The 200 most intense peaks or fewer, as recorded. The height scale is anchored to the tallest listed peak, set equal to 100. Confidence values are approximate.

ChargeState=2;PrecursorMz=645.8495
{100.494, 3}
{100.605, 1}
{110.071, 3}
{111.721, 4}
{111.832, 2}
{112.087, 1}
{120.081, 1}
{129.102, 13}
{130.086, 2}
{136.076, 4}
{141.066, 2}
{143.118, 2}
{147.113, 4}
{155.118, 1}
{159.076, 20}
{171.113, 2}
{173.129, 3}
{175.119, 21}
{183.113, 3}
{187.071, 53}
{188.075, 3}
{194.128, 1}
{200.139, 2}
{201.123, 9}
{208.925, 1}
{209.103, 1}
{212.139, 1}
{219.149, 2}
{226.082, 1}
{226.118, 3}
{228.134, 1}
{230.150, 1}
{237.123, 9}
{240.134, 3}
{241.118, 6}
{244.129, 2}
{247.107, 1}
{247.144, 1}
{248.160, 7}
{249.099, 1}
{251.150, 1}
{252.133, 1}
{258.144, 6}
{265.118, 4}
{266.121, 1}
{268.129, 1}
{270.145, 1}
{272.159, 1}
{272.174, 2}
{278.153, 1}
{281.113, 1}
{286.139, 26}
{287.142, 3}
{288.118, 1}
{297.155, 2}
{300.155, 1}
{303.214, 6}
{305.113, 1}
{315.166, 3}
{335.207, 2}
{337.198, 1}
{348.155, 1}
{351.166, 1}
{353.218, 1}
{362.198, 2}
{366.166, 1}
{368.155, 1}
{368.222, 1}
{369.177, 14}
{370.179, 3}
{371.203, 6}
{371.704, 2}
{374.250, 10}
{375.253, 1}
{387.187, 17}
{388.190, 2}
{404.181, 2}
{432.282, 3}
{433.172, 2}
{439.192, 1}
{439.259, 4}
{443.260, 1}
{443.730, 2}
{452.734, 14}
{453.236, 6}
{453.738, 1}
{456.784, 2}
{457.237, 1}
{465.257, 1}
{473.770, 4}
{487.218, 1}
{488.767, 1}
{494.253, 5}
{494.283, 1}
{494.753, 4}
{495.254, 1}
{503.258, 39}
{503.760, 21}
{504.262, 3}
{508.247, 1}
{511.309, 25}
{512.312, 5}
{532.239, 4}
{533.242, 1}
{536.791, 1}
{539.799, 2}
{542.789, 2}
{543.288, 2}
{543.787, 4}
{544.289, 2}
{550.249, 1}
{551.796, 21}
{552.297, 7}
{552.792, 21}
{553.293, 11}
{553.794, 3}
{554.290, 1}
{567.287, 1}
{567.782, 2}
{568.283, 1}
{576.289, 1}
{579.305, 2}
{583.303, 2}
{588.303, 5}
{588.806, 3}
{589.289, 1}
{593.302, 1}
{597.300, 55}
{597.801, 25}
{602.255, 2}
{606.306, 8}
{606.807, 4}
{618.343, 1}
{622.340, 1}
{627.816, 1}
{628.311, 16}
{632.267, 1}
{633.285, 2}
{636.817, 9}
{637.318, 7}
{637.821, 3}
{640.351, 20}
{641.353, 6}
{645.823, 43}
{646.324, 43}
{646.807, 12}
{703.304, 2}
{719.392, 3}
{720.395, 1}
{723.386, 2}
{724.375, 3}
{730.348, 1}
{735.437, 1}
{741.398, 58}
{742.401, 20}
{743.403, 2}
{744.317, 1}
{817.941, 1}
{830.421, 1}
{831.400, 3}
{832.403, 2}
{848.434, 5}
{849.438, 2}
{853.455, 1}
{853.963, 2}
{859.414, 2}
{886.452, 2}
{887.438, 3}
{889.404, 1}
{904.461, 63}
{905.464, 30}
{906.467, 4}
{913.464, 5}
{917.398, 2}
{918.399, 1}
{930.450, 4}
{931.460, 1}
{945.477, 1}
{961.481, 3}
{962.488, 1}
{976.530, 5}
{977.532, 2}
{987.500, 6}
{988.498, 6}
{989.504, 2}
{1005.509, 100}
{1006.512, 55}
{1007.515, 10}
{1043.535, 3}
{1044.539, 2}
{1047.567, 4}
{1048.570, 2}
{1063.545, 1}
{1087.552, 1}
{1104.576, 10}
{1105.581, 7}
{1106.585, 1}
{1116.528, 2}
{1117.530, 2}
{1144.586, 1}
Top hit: DKAKETADAITK [0.90]
PTMs: none
Formula: C54H95N15O21
Theoretical neutral mass: 1289.6827 Da
Precursor mass error: +1.4 ppm
Share of listed intensity explained: 7%
Cleavages seen: 9 of 11
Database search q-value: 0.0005
Protein's organism: Homo sapiens
Order not fixed by the main ion series: D1-K2, A7-D8
Ion assignments:
- y1-H2O, 129.102
- y2, 248.160
- y8, 848.434
- y9, 976.530
- y10, 1047.567
- y1, 147.113
- b9, 930.450
- y8-NH3, 831.400
- b10, 1043.535
- y7, 719.392
- b3, 315.166
- b2-H2O, 226.118
- y4, 432.282
- b2, 244.129
- b3-H2O, 297.155
- y8 M+1, 849.438
- b8, 859.414
- y9 M+1, 977.532
- y1-NH3, 130.086
- y10 M+1, 1048.570
- b10 M+1, 1044.539
- y8-NH3 M+1, 832.403
- b11, 1144.586
- y2-H2O, 230.150
- y6, 618.343
- y8-H2O, 830.421
- b4, 443.260
- y9(2+), 488.767
- b9 M+1, 931.460
- y7 M+1, 720.395
Likely interfering peptide: DAVTYTEHAKR, charge 2, m/z 645.83; its peaks: y1 175.119, b2 187.071, b3 286.139, y2 303.214, y3 374.250, b4 387.187, y4 511.309, b5 550.249, y5 640.351, y6 741.398, y7 904.461, b8 917.398, y8 1005.509, y9 1104.576, b10 1116.528

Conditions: Origin (species): Homo sapiens. Experimental condition: material: right atrium biopsy; clinical group: mitral valve regurgitation; fraction: 3. The proteins underwent trypsin digestion. Fragment spectra were generated by HCD and measured on Q Exactive.